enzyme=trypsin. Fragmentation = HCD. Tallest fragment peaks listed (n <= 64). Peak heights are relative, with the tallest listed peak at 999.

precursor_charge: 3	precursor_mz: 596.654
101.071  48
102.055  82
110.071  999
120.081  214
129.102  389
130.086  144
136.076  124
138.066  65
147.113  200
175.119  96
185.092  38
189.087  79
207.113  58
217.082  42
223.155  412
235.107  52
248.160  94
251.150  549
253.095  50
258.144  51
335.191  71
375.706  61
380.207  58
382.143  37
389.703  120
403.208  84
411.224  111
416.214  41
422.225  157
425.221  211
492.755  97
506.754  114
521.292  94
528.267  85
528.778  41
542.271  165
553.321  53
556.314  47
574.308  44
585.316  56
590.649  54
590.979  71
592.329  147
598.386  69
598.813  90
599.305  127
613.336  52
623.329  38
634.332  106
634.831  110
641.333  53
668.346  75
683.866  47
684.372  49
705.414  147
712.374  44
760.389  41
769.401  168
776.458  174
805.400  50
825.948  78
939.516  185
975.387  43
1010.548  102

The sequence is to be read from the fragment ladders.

In neutral form, the 3+ precursor at m/z 596.654 has a mass of 1786.940 Da.

From the C-terminus, the y series, with water plus one proton (19.018) as its origin:
y1 147.113: +128.095 = K
y2 248.160: +101.047 = T
y3 335.191: +87.031 = S
y4 422.225: +87.034 = S
y5 521.292: +99.067 = V
y6 592.329: +71.037 = A
y7 705.414: +113.085 = L/I
y8 776.458: +71.044 = A
y9 939.516: +163.058 = Y
y10 1010.548: +71.032 = A
Last y ion to whole peptide (MH+): 777.40 = a gap (residues unknown)

b ladder, read from the N-terminal end, beginning with a proton (1.007):
b2 251.150: +250.143 = maybe H + L/I; order not shown
b(n) 641.333: +390.183 = a gap (residues unknown)

Between the cleavages of b 641.333 and y 1010.548, by the precursor mass: 137.07 = H

Result: (250.143 Da)(390.183 Da)HAYALAVSSTK, incomplete where a mass is shown. Each L may be isoleucine.

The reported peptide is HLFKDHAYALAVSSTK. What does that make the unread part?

HL weighs 250.143, for the gap of 250.143.
FKD weighs 390.190, for the gap of 390.183.
Whole peptide: calculated 1786.937 Da, measured 1786.940.

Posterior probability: 0.99
Fragment assignments:
110.071: imm. H
120.081: imm. F
129.102: y1-H2O
130.086: y1-NH3
136.076: imm. Y
147.113: y1
189.087: int ST
207.113: int AY-CO
223.155: a2
235.107: int AY
248.160: y2
251.150: b2
253.095: int DH
258.144: int AVS
335.191: y3
380.207: b3-H2O
389.703: b6^2
416.214: b7-H2O^2
422.225: y4
425.221: b7^2
506.754: b8^2
521.292: y5
542.271: b9^2
574.308: y11^2
590.649: p-H2O^3
590.979: p-NH3^3
592.329: y6
598.813: b10^2
623.329: b5-H2O
634.332: b11^2
634.831: b11^2 13C
641.333: b5
683.866: b12^2
684.372: b12^2 13C
705.414: y7
760.389: b6-H2O
769.401: y14^2
776.458: y8
825.948: y15^2
939.516: y9
1010.548: y10